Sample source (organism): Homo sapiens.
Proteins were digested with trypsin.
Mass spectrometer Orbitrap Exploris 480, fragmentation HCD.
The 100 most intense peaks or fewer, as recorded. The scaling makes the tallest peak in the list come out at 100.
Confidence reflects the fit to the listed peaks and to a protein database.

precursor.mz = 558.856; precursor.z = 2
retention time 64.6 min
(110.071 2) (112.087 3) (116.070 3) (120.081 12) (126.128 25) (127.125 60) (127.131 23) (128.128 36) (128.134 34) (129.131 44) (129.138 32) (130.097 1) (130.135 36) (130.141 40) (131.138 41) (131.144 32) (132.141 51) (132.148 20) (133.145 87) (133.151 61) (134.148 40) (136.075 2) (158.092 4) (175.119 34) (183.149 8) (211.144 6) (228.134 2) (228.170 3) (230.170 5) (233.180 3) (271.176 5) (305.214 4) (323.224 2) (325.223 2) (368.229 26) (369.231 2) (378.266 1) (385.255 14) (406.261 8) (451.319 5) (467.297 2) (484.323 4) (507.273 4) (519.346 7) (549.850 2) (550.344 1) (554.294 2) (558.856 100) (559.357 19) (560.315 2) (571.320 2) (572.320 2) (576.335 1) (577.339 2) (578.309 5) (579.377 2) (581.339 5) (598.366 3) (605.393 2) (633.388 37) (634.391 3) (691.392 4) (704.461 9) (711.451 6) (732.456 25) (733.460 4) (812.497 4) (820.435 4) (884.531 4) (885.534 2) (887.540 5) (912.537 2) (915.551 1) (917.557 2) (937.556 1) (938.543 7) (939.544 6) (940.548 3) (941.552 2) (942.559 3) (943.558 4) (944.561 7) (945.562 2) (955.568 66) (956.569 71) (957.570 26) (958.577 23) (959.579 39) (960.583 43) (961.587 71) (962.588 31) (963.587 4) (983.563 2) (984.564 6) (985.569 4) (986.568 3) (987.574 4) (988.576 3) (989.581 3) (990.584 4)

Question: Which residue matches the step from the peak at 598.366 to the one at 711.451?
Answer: Here the gap is 113.085, a match for leucine or isoleucine (L/I) with its residue mass of 113.084.

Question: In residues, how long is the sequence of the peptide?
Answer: The peptide is 7 residues long.

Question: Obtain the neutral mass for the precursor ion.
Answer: 1115.697 Da, the result of (m/z minus 1.00728) times 2.

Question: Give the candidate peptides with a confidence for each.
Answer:
  (+304.21)-TINVPLR: 99%

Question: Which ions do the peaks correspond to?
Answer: imm(R-NH3) (112.087) | reporter (126.128) | reporter (127.125) | reporter (127.131) | reporter (128.128) | reporter (128.134) | reporter (129.131) | reporter (129.138) | reporter (130.135) | reporter (130.141) | reporter (131.138) | reporter (131.144) | reporter (132.141) | reporter (132.148) | reporter (133.145) | reporter (133.151) | reporter (134.148) | y1-NH3+ (158.092) | y1+ (175.119) | y2-NH3+ (271.176) | cleaved tag (305.214) | y3-NH3+ (368.229) | y3-NH3+ 13C (369.231) | a1+ (378.266) | y3+ (385.255) | b1+ (406.261) | y4-NH3+ (467.297) | y4+ (484.323) | b2+ (519.346) | p-H2O++ (549.850) | p-NH3++ (550.344) | p++ (558.856) | p++ 13C (559.357) | y5-NH3+ (581.339) | y5+ (598.366) | a3+ (605.393) | b3+ (633.388) | b3+ 13C (634.391) | a4+ (704.461) | y6+ (711.451) | b4+ (732.456) | b4+ 13C (733.460)

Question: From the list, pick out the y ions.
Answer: y1, y3, y4, y5 and y6.

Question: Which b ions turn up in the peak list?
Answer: b1, b2, b3 and b4.

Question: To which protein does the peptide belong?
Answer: Complement C1q subcomponent subunit B (C1QB, P02746), residues 129 to 135.

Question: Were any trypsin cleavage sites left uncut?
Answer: Zero.